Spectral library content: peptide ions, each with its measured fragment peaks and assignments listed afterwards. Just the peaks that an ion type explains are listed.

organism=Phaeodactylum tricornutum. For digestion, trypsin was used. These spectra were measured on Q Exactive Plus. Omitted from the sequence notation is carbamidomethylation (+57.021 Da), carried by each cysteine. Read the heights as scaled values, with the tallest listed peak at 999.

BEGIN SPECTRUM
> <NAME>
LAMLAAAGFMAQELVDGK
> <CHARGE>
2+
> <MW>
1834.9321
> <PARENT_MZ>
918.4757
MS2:
• 129.102 = 803 y1-H2O
• 147.112 = 315 y1
• 185.128 = 819 b2
• 187.107 = 325 y2-NH3
• 203.084 = 294 int AM
• 204.133 = 400 y2
• 213.160 = 255 int LV
• 245.130 = 156 int ML
• 256.165 = 348 int LAA
• 316.168 = 999 b3
• 319.160 = 427 y3
• 327.200 = 428 int LAAA
• 387.203 = 652 int AMLA
• 500.286 = 310 b5
• 531.309 = 307 y5
• 571.323 = 203 b6
• 660.352 = 163 y6
• 990.493 = 399 y9
• 1137.548 = 258 y10
• 1194.582 = 757 y11
• 1265.619 = 731 y12
• 1336.651 = 431 y13
• 1407.687 = 412 y14
END SPECTRUM
Assignment confidence: very strong, 99%

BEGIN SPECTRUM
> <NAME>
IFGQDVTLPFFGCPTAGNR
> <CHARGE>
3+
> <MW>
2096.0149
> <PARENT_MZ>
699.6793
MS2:
• 175.119 = 160 y1
• 187.143 = 74 int TL-CO
• 215.138 = 71 int TL
• 217.133 = 331 int PF-CO
• 233.164 = 130 a2
• 245.128 = 261 int PF
• 261.158 = 133 b2
• 301.114 = 65 int GQD
• 308.163 = 153 y6^2
• 346.183 = 76 y3
• 392.194 = 66 int PFF
• 417.219 = 119 y4
• 448.182 = 155 int FGQD
• 518.268 = 158 y5
• 597.306 = 69 y6-H2O
• 598.294 = 93 y6-NH3
• 615.319 = 999 y6
• 743.371 = 112 b7-H2O
• 761.378 = 93 b7
• 775.344 = 124 y7
• 832.367 = 448 y8
• 874.461 = 92 b8
• 979.435 = 274 y9
• 1126.510 = 107 y10
• 1223.563 = 114 y11
• 1224.565 = 144 y11+i
END SPECTRUM
Assignment confidence: very strong, 99%

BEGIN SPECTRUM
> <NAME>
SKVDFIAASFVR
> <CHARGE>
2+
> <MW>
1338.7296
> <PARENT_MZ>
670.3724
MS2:
• 120.080 = 999 immonium F
• 158.092 = 199 y1-NH3
• 175.118 = 486 y1
• 216.133 = 260 b2
• 650.361 = 236 y6
• 763.446 = 146 y7
• 910.508 = 194 y8
• 1025.536 = 291 y9
• 1124.605 = 277 y10
END SPECTRUM
Assignment confidence: very strong, 98%

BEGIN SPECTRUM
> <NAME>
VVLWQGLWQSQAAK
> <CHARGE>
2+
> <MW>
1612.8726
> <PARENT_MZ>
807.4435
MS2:
• 129.102 = 300 y1-H2O
• 130.086 = 90 y1-NH3
• 147.113 = 194 y1
• 159.091 = 599 immonium W
• 171.149 = 533 a2
• 199.144 = 999 b2
• 201.122 = 113 y2-NH3
• 218.150 = 100 y2
• 272.175 = 200 int LW-CO
• 289.186 = 117 y3
• 299.171 = 96 int QGL
• 300.170 = 215 int LW
• 312.227 = 350 b3
• 315.144 = 270 int WQ
• 417.245 = 91 y4
• 428.227 = 119 int LWQ
• 485.249 = 90 int LWQG
• 498.309 = 84 b4
• 504.277 = 311 y5
• 615.306 = 86 y6-NH3
• 632.337 = 201 y6
• 818.413 = 349 y7
• 931.495 = 108 y8
• 988.520 = 675 y9
• 1099.550 = 305 y10-NH3
• 1116.581 = 275 y10
• 1302.653 = 200 y11
• 1415.732 = 102 y12
END SPECTRUM
Assignment confidence: very strong, 99%

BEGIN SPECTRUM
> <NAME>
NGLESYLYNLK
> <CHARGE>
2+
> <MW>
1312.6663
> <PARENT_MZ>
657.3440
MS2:
• 102.055 = 233 immonium E
• 129.102 = 475 y1-H2O
• 136.075 = 654 immonium Y
• 144.076 = 482 a2
• 147.112 = 303 y1
• 172.071 = 999 b2
• 260.196 = 189 y2
• 268.128 = 246 b3-NH3
• 285.154 = 684 b3
• 374.238 = 383 y3
• 537.301 = 413 y4
• 650.385 = 242 y5
• 813.450 = 177 y6
• 900.479 = 434 y7
• 1029.521 = 369 y8
END SPECTRUM
Assignment confidence: very strong, 99%